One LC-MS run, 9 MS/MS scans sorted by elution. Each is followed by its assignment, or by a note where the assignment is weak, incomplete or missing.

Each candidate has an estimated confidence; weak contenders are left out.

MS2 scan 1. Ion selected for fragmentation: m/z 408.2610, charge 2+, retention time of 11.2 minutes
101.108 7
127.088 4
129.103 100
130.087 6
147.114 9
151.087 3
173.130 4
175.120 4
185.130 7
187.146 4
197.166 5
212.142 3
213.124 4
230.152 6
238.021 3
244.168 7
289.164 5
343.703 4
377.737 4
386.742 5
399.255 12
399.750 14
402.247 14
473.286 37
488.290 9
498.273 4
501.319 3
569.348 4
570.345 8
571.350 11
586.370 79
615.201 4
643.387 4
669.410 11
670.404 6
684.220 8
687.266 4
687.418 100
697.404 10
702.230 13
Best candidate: KTLALGRG
How sure: 0.98
Matched peaks:
101.108 7 a1
127.088 4 ?
129.103 100 ?
130.087 6 ?
147.114 9 ?
151.087 3 ?
173.130 4 ?
175.120 4 ?
185.130 7 internal LA
187.146 4 ?
197.166 5 ?
212.142 3 b2-H2O
213.124 4 b2-NH3
230.152 6 b2
238.021 3 ?
244.168 7 ?
289.164 5 y3
343.703 4 ?
377.737 4 ?
386.742 5 ?
399.255 12 p-H2O 2+
399.750 14 p-NH3 2+
402.247 14 y4
473.286 37 y5
488.290 9 ?
498.273 4 ?
501.319 3 ?
569.348 4 y6-NH3
570.345 8 ?
571.350 11 ?
586.370 79 y6
615.201 4 ?
643.387 4 ?
669.410 11 y7-H2O
670.404 6 ?
684.220 8 ?
687.266 4 ?
687.418 100 y7
697.404 10 ?
702.230 13 ?

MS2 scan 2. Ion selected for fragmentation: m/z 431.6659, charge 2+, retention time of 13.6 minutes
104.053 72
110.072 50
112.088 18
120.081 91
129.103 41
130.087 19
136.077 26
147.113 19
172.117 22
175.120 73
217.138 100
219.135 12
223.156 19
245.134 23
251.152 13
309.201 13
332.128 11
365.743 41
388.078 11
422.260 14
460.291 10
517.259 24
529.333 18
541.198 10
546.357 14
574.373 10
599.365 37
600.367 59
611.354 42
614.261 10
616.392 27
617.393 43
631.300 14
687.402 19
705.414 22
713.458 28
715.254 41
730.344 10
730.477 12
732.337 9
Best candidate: no reliable match

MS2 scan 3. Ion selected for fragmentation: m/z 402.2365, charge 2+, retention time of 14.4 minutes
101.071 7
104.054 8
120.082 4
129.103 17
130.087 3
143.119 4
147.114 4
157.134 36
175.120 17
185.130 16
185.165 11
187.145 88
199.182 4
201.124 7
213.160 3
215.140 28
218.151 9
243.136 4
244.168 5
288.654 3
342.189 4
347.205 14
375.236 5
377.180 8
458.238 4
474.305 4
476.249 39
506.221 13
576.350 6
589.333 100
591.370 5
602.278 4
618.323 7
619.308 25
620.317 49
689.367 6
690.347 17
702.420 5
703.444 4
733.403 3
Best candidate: TLIETAR
How sure: 0.90
Matched peaks:
101.071 7 ?
104.054 8 ?
120.082 4 ?
129.103 17 ?
130.087 3 ?
143.119 4 ?
147.114 4 ?
157.134 36 ?
175.120 17 y1
185.130 16 ?
185.165 11 ?
187.145 88 a2
199.182 4 ?
201.124 7 ?
213.160 3 ?
215.140 28 b2
218.151 9 ?
243.136 4 internal IE
244.168 5 ?
288.654 3 ?
342.189 4 ?
347.205 14 y3
375.236 5 ?
377.180 8 ?
458.238 4 y4-H2O
474.305 4 ?
476.249 39 y4
506.221 13 ?
576.350 6 ?
589.333 100 y5
591.370 5 ?
602.278 4 ?
618.323 7 ?
619.308 25 ?
620.317 49 ?
689.367 6 ?
690.347 17 ?
702.420 5 y6
703.444 4 ?
733.403 3 ?

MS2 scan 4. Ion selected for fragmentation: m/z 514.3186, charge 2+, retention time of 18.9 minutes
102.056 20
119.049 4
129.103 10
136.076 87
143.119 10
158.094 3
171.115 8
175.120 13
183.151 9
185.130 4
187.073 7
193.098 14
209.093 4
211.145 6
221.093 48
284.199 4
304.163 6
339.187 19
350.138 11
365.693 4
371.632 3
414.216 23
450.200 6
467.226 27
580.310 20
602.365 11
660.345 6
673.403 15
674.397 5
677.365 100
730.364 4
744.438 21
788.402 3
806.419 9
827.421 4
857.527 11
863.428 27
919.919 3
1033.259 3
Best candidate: AVIAAGAVVTR
How sure: 0.90
Matched peaks:
102.056 20 ?
119.049 4 ?
129.103 10 ?
136.076 87 ?
143.119 10 a2
158.094 3 y1-NH3
171.115 8 b2
175.120 13 y1
183.151 9 ?
185.130 4 ?
187.073 7 ?
193.098 14 ?
209.093 4 ?
211.145 6 ?
221.093 48 ?
284.199 4 b3
304.163 6 ?
339.187 19 ?
350.138 11 ?
365.693 4 ?
371.632 3 ?
414.216 23 ?
450.200 6 ?
467.226 27 ?
580.310 20 ?
602.365 11 y6
660.345 6 ?
673.403 15 y7
674.397 5 ?
677.365 100 ?
730.364 4 ?
744.438 21 y8
788.402 3 ?
806.419 9 ?
827.421 4 ?
857.527 11 y9
863.428 27 ?
919.919 3 ?
1033.259 3 ?
Probable co-eluting peptide: YGEPIYER, charge 2, m/z 513.75; its peaks: b2 221.093, y2 304.163, b3 350.138, y3 467.226, y4 580.310, y5 677.365, y7 863.428

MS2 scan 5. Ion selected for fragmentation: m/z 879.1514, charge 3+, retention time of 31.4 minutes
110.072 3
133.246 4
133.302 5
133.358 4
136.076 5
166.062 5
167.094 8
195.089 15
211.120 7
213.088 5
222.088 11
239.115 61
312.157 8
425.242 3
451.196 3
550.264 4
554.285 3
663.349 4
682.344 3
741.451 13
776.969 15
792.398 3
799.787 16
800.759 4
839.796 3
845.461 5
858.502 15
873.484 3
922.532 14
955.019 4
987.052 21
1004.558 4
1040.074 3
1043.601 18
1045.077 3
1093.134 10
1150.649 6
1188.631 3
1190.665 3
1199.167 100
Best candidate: unknown

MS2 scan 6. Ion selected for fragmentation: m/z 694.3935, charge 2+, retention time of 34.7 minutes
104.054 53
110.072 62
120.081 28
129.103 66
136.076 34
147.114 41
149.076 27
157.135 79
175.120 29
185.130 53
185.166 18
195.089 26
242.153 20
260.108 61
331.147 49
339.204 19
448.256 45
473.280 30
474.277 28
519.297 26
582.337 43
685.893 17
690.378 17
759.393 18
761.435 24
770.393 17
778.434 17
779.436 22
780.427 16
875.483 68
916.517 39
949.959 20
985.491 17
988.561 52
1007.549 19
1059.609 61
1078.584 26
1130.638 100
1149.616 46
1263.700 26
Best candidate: unidentified

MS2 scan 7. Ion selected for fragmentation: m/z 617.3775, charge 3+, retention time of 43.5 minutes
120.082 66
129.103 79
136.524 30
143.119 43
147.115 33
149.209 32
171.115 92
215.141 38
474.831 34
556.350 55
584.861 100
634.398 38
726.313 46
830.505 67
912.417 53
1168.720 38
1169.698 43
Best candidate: AVVAEIVGPAITLLKAER
How sure: 0.90
Matched peaks:
120.082 66 ?
129.103 79 ?
136.524 30 ?
143.119 43 a2
147.115 33 ?
149.209 32 ?
171.115 92 b2
215.141 38 internal IT
474.831 34 ?
556.350 55 y10 2+
584.861 100 y11 2+
634.398 38 y12 2+
726.313 46 ?
830.505 67 y7
912.417 53 ?
1168.720 38 y11
1169.698 43 ?

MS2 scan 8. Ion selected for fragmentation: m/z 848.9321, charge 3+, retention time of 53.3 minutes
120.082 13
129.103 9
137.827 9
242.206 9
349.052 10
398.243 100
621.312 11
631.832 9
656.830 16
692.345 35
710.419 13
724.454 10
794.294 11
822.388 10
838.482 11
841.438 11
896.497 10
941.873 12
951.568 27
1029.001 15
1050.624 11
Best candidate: no peptide assigned
Some peaks fit a peptide that may have been co-isolated: VVNGQTGEVLEDAALVLQAQLPPGK, charge 3, m/z 849.47; its peaks: y4 398.243, y7 710.419, y8 838.482, y9 951.568, y10 1050.624

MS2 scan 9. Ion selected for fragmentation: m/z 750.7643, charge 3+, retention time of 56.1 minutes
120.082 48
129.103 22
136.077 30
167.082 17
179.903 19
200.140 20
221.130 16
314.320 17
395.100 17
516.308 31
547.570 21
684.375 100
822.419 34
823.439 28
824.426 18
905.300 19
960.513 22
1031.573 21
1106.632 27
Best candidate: not identified

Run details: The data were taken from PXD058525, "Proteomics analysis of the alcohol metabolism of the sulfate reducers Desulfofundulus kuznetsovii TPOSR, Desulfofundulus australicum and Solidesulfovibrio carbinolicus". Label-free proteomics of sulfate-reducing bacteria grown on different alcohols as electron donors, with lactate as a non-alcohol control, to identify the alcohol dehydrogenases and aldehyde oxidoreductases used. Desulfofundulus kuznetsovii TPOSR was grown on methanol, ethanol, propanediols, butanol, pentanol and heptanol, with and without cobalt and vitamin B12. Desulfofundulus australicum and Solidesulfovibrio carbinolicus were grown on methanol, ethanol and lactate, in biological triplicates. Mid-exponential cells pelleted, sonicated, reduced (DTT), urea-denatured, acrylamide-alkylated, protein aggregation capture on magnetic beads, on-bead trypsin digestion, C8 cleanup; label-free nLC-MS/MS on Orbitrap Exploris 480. Peptides were produced with trypsin as the protease. Acquired on Orbitrap Exploris 480 with HCD.